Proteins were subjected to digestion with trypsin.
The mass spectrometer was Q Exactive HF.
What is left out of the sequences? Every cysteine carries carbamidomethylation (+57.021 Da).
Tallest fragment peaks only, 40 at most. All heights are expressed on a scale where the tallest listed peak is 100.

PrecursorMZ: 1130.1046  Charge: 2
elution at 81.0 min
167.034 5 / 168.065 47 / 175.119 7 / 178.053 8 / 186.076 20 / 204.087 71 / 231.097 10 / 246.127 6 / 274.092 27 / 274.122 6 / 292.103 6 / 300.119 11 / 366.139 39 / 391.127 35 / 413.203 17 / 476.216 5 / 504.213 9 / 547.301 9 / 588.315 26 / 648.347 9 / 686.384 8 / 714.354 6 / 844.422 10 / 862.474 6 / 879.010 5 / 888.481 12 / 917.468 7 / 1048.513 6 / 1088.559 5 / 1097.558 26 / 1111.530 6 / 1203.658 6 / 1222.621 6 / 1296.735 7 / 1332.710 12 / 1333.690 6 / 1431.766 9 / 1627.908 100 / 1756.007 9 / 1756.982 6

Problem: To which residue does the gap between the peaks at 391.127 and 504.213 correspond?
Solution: The peaks are 113.086 apart, matching leucine or isoleucine (L/I) with residue mass 113.084.

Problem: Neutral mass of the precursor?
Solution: The value is 2258.195 Da, the product of (m/z − 1.00728) and 2.

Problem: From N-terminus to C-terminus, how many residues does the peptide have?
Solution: Residues: 19.

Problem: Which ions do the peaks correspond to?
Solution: 175.119 y1 +R; 547.301 y4 +PFQ; 648.347 y5 +T; 862.474 y7 +TI; 1203.658 y10 +EVL; 1332.710 y11 +Q[Deamidated]; 1431.766 y12 +V; 1627.908 y14 +PV; 1756.007 y15 +K; 231.097 b2 +TE; 391.127 b3 +C; 504.213 b4 +I; 476.216 a4

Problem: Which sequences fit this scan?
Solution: TECIKPVVQ[Deamidated]EVLTITPFQR
Reliability: confident
Other possibilities: none close